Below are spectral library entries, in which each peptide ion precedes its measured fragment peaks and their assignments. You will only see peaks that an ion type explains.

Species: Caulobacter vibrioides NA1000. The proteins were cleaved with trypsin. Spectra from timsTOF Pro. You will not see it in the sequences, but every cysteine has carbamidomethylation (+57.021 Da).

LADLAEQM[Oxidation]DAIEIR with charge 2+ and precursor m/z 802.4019
1603.792: 100 precursor
300.153: 69 b3
417.248: 64 y3
1191.561: 61 y10
716.388: 43 y6
991.492: 36 y8
530.331: 32 y4
1056.531: 28 y9-CH4SO
863.429: 23 y7
1304.651: 21 y11
613.321: 19 b6
385.244: 19 a4
288.202: 18 y2
484.277: 17 b5
371.195: 16 ADLA internal
413.237: 15 b4
399.230: 12 y3-H2O
724.361: 11 b7-NH3
793.392: 11 precursor-H2O²⁺
601.372: 10 y5
551.765: 10 y9-H2O²⁺
560.762: 10 y9²⁺
395.228: 9 b4-H2O
596.292: 9 y10²⁺
741.380: 8 b7
Confidence in the match: high, 99%

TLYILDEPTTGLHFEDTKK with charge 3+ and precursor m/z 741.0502
1730.856: 100 b15
2007.006: 99 y17
1617.775: 54 y14
1843.937: 48 y16
378.201: 30 b3
1502.747: 13 y13
687.358: 11 y12²⁺
904.451: 9 y7
491.282: 8 b4
277.153: 7 LY internal
767.393: 7 y6
604.372: 7 b5
1484.728: 7 y13-H2O
249.158: 6 LY-CO internal
2221.144: 6 precursor
1599.751: 5 y14-H2O
1990.009: 4 y17-NH3
857.424: 4 y15-NH3²⁺
215.137: 3 b2
376.250: 3 y3
913.960: 3 y16-NH3²⁺
1074.558: 2 y9
529.202: 2 HFED internal
463.288: 2 a4
197.130: 2 b2-H2O
913.470: 2 y16-H2O²⁺
586.364: 1 b5-H2O
Confidence in the match: high, 99%

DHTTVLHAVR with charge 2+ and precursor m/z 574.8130
1148.615: 100 precursor
896.531: 62 y8
795.483: 58 y7
595.365: 48 y5
253.092: 45 b2
1033.596: 28 y9
482.284: 26 y4
694.437: 19 y6
354.139: 16 b3
437.177: 16 b4-H2O
508.293: 14 y9-H2O²⁺
878.518: 11 y8-H2O
554.258: 9 b5
455.188: 9 b4
345.223: 8 y3
536.249: 7 b5-H2O
336.129: 6 b3-H2O
225.099: 5 a2
777.463: 5 y7-H2O
667.338: 5 b6
402.701: 4 b7²⁺
421.257: 3 VLHA internal
956.482: 3 b9-H2O
235.079: 2 b2-H2O
465.256: 2 y4-NH3
875.437: 2 b8
578.346: 2 y5-NH3
776.409: 2 a7
438.219: 2 b8²⁺
677.404: 2 y6-NH3
649.324: 2 b6-H2O
526.260: 2 a5
389.238: 1 y7-H2O²⁺
804.400: 1 b7
439.231: 1 HTTV internal
308.173: 1 HAV internal
Confidence in the match: high, 99%

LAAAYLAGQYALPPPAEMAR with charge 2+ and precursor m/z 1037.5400
868.430: 100 y8
1206.647: 30 b12
603.347: 20 b6
674.388: 13 b7
1052.556: 10 y10
674.335: 10 y6
490.267: 9 b5
841.461: 9 b9-H2O
771.374: 6 y7
1028.521: 6 precursor-H2O²⁺
419.232: 6 AAYL internal
1188.637: 5 b12-H2O
731.414: 5 b8
964.507: 5 y9-NH3
577.285: 4 y5
874.457: 3 y16²⁺
445.242: 3 YALP internal
256.167: 3 b3
656.380: 3 b7-H2O
859.464: 3 b9
1093.566: 3 b11
1029.042: 3 precursor-NH3²⁺
754.355: 3 y7-NH3
Confidence in the match: high, 99%

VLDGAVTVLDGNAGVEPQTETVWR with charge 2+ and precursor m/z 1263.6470
2526.283: 100 precursor
1016.516: 15 y8
1145.560: 8 y9
755.430: 6 b8
361.198: 5 y2
737.418: 5 b8-H2O
555.313: 4 b6
983.539: 4 b10
868.514: 4 b9
561.314: 4 y4
1225.640: 4 b13
1301.647: 3 y11
656.361: 3 b7
1381.726: 3 b15
638.350: 2 b7-H2O
1510.777: 2 b16
460.265: 2 y3
791.405: 2 y6
1154.604: 2 b12
1244.623: 2 y10
2199.110: 2 y21
456.244: 2 b5
690.358: 1 y5
1372.686: 1 y12
850.502: 1 b9-H2O
1658.776: 1 y15
Confidence in the match: high, 99%